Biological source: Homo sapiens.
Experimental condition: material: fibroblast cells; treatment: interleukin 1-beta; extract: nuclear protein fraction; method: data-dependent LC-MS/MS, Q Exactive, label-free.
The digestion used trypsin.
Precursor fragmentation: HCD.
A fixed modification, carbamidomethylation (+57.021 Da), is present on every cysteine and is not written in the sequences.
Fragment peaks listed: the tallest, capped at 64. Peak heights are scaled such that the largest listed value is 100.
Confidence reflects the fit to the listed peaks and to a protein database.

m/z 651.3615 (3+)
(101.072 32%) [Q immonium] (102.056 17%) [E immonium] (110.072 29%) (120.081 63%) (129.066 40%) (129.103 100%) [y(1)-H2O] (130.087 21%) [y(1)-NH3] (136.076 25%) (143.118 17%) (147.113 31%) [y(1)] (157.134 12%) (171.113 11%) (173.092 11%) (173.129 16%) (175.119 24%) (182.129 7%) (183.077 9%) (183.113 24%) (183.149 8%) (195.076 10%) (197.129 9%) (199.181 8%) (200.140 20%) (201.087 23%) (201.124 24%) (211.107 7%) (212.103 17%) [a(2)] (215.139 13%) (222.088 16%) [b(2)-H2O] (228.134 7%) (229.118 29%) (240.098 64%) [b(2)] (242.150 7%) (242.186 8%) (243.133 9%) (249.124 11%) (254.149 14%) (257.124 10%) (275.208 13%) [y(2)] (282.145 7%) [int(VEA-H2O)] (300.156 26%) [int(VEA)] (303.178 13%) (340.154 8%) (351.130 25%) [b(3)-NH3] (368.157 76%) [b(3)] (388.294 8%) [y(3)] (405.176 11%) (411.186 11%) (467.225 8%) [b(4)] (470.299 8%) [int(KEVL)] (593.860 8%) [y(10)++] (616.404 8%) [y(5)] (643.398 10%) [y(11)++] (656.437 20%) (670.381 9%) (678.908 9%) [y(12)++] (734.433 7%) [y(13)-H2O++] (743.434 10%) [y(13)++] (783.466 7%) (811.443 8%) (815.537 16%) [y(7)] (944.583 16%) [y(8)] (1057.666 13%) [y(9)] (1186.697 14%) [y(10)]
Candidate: [-17.0265]-QQQVEAVELEAKEVLKK (confident)
Calculated monoisotopic mass: 1951.0626 Da
Mass error: +0.0 ppm
Intensity explained: 49%
Protein match: Kinectin (KTN1, Q86UP2)
Taxon: Homo sapiens
Neutral mass: 1951.063 Da